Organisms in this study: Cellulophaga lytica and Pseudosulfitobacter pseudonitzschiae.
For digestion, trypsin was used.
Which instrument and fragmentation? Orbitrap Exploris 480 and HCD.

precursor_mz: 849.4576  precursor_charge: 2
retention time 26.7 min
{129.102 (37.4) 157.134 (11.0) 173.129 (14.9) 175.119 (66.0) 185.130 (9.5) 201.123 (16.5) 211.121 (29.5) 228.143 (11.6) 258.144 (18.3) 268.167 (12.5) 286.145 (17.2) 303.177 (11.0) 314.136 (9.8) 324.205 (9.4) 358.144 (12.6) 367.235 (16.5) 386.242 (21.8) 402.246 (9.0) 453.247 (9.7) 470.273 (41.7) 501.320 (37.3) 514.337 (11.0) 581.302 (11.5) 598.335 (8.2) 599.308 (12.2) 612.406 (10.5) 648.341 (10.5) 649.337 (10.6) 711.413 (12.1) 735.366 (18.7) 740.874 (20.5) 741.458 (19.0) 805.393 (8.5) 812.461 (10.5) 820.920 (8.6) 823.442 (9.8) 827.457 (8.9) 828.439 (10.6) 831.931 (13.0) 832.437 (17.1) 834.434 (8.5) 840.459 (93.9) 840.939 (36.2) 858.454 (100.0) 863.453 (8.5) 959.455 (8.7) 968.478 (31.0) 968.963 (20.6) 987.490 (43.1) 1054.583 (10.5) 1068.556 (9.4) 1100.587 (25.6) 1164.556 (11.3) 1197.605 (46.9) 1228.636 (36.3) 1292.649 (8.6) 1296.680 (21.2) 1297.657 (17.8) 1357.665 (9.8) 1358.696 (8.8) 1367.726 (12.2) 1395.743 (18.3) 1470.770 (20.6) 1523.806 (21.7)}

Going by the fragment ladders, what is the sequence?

Precursor: m/z 849.4576; charge: 2+; neutral mass: 1696.901 Da.

Starting from water plus a proton (19.018), the y series reads from the C-terminus:
y1 175.119: +156.101 = R
y2 303.177: +128.058 = Q
y3 402.246: +99.069 = V
y4 501.320: +99.074 = V
y? 858.454: +357.134 = an unresolved gap
y? 987.490: +129.036 = E
y? 1100.587: +113.097 = L/I
y? 1228.636: +128.049 = Q
y? 1357.665: +129.029 = E
Going from the last y ion to the whole peptide (MH+): 340.24 = an unresolved gap

b series, read from the N-terminus, beginning at a proton (1.007):
b2 228.143: +227.136 = a gap (could be A + R, or L/I + N, or Q + V, in either order)
b4 470.273: +242.130 = a gap (could be E + L/I, or K + N, in either order)
b5 598.335: +128.062 = Q
b6 711.413: +113.078 = L/I
b7 840.459: +129.046 = E
b9 1068.556: +228.097 = a gap (could be D + L/I, or E + V, or M + P, or N + N, in either order)
b10 1197.605: +129.049 = E
b11 1296.680: +99.075 = V
b12 1395.743: +99.063 = V
b13 1523.806: +128.063 = Q
Subtract the last b ion from the whole peptide (MH+, less water): 156.09 = R

From b 228.143, y 1357.665 and the neutral mass: 113.11 = L/I

Combined: [227.136 Da]LEQLE[228.097 Da]EVVQR. These steps give only the mass of each gap. L stands for leucine or isoleucine, which have the same mass.

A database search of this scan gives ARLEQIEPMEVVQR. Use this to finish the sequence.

AR accounts for the 227.136 gap (calc. 227.138).
PM accounts for the 228.097 gap (calc. 228.093).
Whole peptide: calculated 1696.893 Da, measured 1696.901.

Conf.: 99%
Fragment matches: 175.12 = y1 | 211.12 = b2-NH3 | 228.14 = b2 | 303.18 = y2 | 324.21 = b3-NH3 | 358.14 = internal EPM | 402.25 = y3 | 453.25 = b4-NH3 | 470.27 = b4 | 501.32 = y4 | 581.30 = b5-NH3 | 598.34 = b5 | 599.31 = b10 2+ | 711.41 = b6 | 812.46 = a7 | 823.44 = b7-NH3 | 840.46 = b7 | 840.94 = prec-NH3 2+ | 858.45 = y7 | 987.49 = y8 | 1068.56 = b9 | 1100.59 = y9 | 1197.61 = b10 | 1228.64 = y10 | 1296.68 = b11 | 1357.67 = y11 | 1395.74 = b12 | 1470.77 = y12 | 1523.81 = b13